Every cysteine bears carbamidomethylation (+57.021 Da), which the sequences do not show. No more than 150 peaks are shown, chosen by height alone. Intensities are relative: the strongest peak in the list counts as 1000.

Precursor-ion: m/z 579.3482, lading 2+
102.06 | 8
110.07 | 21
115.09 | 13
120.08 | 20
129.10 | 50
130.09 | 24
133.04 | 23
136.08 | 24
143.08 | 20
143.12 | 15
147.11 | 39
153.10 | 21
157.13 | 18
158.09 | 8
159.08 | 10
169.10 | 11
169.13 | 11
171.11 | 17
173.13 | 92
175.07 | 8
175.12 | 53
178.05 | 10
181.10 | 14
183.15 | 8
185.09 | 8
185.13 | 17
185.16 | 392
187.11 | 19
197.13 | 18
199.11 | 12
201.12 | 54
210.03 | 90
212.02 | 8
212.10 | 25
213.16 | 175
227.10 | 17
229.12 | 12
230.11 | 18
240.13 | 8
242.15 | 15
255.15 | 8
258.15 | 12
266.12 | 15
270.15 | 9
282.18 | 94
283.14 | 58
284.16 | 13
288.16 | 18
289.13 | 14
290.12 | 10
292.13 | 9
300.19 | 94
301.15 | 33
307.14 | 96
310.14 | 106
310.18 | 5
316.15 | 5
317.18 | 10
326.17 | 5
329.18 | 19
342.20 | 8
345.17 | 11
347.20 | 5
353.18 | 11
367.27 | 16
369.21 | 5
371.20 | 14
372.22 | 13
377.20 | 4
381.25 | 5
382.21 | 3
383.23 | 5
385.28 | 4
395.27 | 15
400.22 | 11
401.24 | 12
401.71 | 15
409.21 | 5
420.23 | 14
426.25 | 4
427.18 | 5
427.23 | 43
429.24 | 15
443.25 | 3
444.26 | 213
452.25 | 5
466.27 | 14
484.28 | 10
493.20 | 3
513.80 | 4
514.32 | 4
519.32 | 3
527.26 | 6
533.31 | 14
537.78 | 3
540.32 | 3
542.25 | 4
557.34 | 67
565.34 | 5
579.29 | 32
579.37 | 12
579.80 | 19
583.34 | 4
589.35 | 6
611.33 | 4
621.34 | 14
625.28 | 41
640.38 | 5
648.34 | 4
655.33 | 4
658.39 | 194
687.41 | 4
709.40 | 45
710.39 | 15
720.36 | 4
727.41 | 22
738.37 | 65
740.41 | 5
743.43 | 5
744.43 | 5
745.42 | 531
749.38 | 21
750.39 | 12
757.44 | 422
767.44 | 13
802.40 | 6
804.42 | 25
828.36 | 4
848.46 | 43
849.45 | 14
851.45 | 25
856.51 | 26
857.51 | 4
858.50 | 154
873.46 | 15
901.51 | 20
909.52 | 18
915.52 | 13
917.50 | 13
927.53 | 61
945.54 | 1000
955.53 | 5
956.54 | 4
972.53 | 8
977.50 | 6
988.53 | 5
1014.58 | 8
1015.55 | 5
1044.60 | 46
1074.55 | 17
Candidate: LVSLSTLPTAR
ID confidence: 99%
Molecular formula: C51H92N14O16; Mass error: +0.2 ppm; Explained intensity: 60%; Cleavages seen: 9 of 10; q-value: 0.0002; Protein: DUF2267 domain-containing protein (ACA1_057410, L8GYF5); Measured neutral mass: 1156.682 Da; Residues the ladder does not order: T9-A10
Fragment annotation:
158.09 y(1)-NH3
169.10 int(VS-H2O)
171.11 int(PT-CO)
173.13 int(SL-CO)
175.12 y(1)
181.10 int(PT-H2O)
185.16 a(2)
187.11 int(VS)
199.11 int(PT)
201.12 int(SL)
213.16 b(2)
270.15 int(PTA)
282.18 b(3)-H2O
288.16 int(SLS)
300.19 b(3)
347.20 y(3)
383.23 int(LPTA)
395.27 b(4)-H2O
426.25 y(4)-H2O
427.23 y(4)-NH3
444.26 y(4)
513.80 y(10)-H2O++
540.32 y(5)-NH3
557.34 y(5)
583.34 b(6)-H2O
640.38 y(6)-H2O
658.39 y(6)
727.41 y(7)-H2O
745.42 y(7)
858.50 y(8)
927.53 y(9)-H2O
945.54 y(9)
1044.60 y(10)

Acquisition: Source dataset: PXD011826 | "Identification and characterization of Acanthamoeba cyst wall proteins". In terms of species, the sample is from Acanthamoeba castellanii str. Neff. Sample details: strain: Neff; material: purified mature cyst walls. The digestion used trypsin.